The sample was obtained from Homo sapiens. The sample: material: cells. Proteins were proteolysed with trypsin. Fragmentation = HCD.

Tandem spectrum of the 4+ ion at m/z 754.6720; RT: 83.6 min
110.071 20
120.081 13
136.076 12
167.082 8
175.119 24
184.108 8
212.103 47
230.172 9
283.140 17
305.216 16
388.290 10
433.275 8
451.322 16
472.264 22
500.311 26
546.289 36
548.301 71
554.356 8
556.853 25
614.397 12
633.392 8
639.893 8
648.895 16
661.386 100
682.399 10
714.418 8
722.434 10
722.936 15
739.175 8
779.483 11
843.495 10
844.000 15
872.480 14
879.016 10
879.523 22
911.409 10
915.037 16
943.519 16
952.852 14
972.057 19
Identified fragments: 110.071 = immonium H; 175.119 = y1; 184.108 = int(PN-CO); 212.103 = int(PN); 283.140 = int(PNA); 305.216 = whole tag; 433.275 = b1; 548.301 = b2; 614.397 = y8++; 633.392 = a3; 661.386 = b3; 682.399 = y6; 722.434 = y10++; 722.936 = y10++ 13C; 843.495 = y12++; 844.000 = y12++ 13C; 872.480 = b5; 879.016 = y13++; 943.519 = b6
Candidate peptides:
1) [TMTpro]-QDLPNAMNAAEITDK[TMTpro]LGLHSLR, probability 0.99
Modified residues: a TMTpro tag on the N-terminus and a TMTpro tag on K15 | Formula: C118[13C]14H221N33[15N]4O40S | Matched intensity: 58% | Backbone bonds with an ion: 11 of 21 | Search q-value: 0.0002 | Measured neutral mass: 3014.659 Da | Residues the ladder does not order: P4-N5, M7-A9, E11-I12, T13-D14, K15-L16, G17-L21